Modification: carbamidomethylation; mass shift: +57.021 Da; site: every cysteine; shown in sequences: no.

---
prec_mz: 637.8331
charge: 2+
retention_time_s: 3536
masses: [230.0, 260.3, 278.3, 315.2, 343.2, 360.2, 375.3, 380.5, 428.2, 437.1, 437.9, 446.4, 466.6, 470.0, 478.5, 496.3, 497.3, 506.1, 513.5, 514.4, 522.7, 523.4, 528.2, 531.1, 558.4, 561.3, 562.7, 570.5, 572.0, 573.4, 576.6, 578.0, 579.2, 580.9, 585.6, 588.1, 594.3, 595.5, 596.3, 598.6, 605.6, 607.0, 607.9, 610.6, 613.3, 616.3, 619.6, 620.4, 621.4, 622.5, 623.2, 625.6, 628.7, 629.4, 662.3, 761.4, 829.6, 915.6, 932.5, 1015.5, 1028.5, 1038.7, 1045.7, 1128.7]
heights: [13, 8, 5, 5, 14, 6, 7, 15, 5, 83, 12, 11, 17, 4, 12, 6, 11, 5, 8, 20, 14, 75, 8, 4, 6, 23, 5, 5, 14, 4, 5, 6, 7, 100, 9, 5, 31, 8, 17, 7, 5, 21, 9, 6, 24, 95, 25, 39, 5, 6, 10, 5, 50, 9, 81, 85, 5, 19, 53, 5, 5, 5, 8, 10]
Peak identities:
m/z 260.3: y(2)
m/z 375.3: y(3)
m/z 446.4: y(4)
m/z 561.3: y(5)
m/z 662.3: y(6)
m/z 761.4: y(7)
m/z 932.5: y(8)
m/z 1045.7: y(9)
m/z 523.4: y(9)++
m/z 230.0: b(2)
m/z 343.2: b(3)
m/z 514.4: b(4)
m/z 613.3: b(5)
m/z 829.6: b(7)
m/z 1015.5: b(9)
m/z 1128.7: b(10)
m/z 428.2: y(4)-H2O
m/z 915.6: y(8)-NH3
m/z 1028.5: y(9)-NH3
m/z 496.3: b(4)-H2O
m/z 497.3: b(4)-NH3
m/z 596.3: b(5)-NH3
m/z 315.2: a(3)
m/z 628.7: prec-H2O++
Top candidate: DNIK(carb)VTDADIK - 90%
Mods: carbamylation on K4
Molecular formula: C53H91N15O21
Mass error: +0.2 ppm
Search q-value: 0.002
Protein match: Foldase protein PrsA (prsA, P24327)
Residues: 117-127
Taxon: Bacillus subtilis
Neutral mass: 1273.652 Da
Stretches of unproven order: D1-N2

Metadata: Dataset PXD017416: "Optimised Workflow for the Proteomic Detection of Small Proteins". The origin of the sample is Bacillus subtilis subsp. subtilis str. 168. It compares small protein enrichment on small-pore solid phase material, alternative proteases to trypsin (Lys-C, Arg-C, chymotrypsin) and a proteogenomic search database, and applies the protocol to cells grown under 14 conditions. Sample conditions: strain: 168 trp+; material: cells; extract: Lys-C digest; method: LTQ Orbitrap Elite, CID. The digesting enzyme was trypsin. Which fragmentation method? CID. Expect fragment mass errors of up to 0.5 m/z.